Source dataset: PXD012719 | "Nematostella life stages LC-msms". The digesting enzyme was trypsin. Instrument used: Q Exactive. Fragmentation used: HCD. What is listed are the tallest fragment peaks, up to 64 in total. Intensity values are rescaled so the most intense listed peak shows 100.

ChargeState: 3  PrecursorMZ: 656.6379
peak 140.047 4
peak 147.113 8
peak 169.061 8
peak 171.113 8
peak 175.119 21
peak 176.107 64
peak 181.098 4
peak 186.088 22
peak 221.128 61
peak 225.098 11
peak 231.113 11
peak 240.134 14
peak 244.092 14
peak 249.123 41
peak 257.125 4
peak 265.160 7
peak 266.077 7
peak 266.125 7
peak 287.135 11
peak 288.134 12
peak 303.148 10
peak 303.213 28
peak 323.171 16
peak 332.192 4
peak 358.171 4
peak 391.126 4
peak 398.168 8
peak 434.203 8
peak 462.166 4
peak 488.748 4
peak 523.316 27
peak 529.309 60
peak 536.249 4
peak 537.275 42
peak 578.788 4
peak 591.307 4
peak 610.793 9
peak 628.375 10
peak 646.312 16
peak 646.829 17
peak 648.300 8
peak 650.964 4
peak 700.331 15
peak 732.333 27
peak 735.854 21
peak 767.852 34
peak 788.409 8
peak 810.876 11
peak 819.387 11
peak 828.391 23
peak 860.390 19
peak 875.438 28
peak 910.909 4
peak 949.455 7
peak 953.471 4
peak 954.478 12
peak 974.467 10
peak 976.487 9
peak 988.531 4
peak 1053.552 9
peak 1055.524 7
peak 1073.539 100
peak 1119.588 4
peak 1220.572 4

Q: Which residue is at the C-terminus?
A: Arginine (R).

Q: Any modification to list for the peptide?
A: Yes. What should be reported: deamidation on N7, oxidation on M9 and carbamidomethylation on C13.

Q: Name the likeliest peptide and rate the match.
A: FTGQAGN(+0.98)AM(+15.99)PTSC(+57.02)VPEKR - almost certain

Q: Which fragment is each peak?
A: 175.119 [y1], 186.088 [int. GQ], 221.128 [a2], 231.113 [b2-H2O], 244.092 [int. AGN(+0.98)], 249.123 [b2], 257.125 [int. GQA], 265.160 [y4 2+], 287.135 [int. TGQ], 288.134 [b3-H2O], 303.213 [y2], 358.171 [int. TGQA], 391.126 [int. GN(+0.98)AM(+15.99)], 434.203 [b4], 488.748 [y8 2+], 529.309 [y4], 537.275 [y9 2+], 578.788 [y10-CH4SO 2+], 610.793 [y10 2+], 628.375 [y5], 646.312 [y11 2+], 650.964 [prec-NH3 3+], 700.331 [y13-CH4SO 2+], 732.333 [y13 2+], 735.854 [y14-CH4SO 2+], 767.852 [y14 2+], 788.409 [y6], 828.391 [y16-CH4SO 2+], 860.390 [y16 2+], 875.438 [y7], 910.909 [y17 2+], 976.487 [y8], 1055.524 [y9-H2O], 1073.539 [y9], 1220.572 [y10]

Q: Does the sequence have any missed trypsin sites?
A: No cut occurred after K17, so the count is 1.

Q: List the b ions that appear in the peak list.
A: b2 and b4.

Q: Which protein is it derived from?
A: UMOD/GP2/OIT3-like D8C domain-containing protein (NEMVEDRAFT_v1g239786, A7RPI5), residues 83 to 100.

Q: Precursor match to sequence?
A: That is an error of +2.1 ppm, since the calculated m/z is 656.6365.